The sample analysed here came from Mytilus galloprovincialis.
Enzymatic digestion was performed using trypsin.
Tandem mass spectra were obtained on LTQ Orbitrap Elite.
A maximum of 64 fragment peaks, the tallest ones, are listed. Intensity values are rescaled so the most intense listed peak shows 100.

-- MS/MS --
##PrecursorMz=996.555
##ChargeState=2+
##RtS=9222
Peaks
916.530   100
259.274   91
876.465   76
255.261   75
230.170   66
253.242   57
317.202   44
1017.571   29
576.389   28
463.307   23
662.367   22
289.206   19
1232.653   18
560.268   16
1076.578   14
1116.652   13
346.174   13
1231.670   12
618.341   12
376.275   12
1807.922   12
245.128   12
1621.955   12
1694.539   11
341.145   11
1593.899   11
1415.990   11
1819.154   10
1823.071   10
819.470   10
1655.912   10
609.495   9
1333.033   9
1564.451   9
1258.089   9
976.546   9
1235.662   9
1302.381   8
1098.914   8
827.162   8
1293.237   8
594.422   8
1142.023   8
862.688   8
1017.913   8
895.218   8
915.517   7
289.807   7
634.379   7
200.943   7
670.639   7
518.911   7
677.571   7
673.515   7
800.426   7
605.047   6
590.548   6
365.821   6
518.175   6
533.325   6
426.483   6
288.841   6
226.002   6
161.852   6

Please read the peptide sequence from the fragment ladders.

Precursor neutral mass is 1991.095 Da (m/z 996.555, charge state 2+).

y series, read from the C-terminus, beginning at water plus a proton (19.018):
y1 376.275: +357.257 = K(+229.16)
y2 463.307: +87.032 = S
y3 576.389: +113.082 = L/I
y ion 819.470: +243.081 = maybe D + Q, or E + N, or G + W; order not shown
y ion 916.530: +97.060 = P
y ion 1017.571: +101.041 = T
y ion 1116.652: +99.081 = V
y ion 1231.670: +115.018 = D
Subtracting the last y ion from MH+: 760.43 = a stretch of undetermined residues

b series, N-terminal residue first, counted from a proton (1.007):
b1 317.202: +316.195 = S with the terminal +229.16
b ion 662.367: +345.165 = a stretch of undetermined residues
b ion 876.465: +214.098 = maybe D + V; order not shown
b ion 1076.578: +200.113 = maybe L/I + S, or T + V; order not shown

The complement of y 1231.670 lies 99.07 from b 662.367: V

The steps fix [+229.1629]-S(345.165 Da)VDVTP(243.081 Da)LSK[+229.1629], where a mass stands for residues that they leave open. Leu and Ile weigh the same, so both are written L.

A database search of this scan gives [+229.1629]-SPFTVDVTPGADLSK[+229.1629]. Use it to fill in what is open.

Gap 345.165 -> PFT (345.169)
Gap 243.081 -> GAD (243.086)
Calculated mass 1991.098 Da; observed 1991.095 Da.

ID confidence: secure, 99%
Matched peaks: 376.275 = y1, 463.307 = y2, 576.389 = y3, 819.470 = y6, 916.530 = y7, 1017.571 = y8, 1116.652 = y9, 1231.670 = y10, 317.202 = b1, 662.367 = b4, 876.465 = b6, 1076.578 = b8, 289.206 = a1, 533.325 = a3, 634.379 = a4, 341.145 = PGAD internal, 346.174 = PFT internal, 560.268 = PFTVD internal, 230.170 = cleaved tag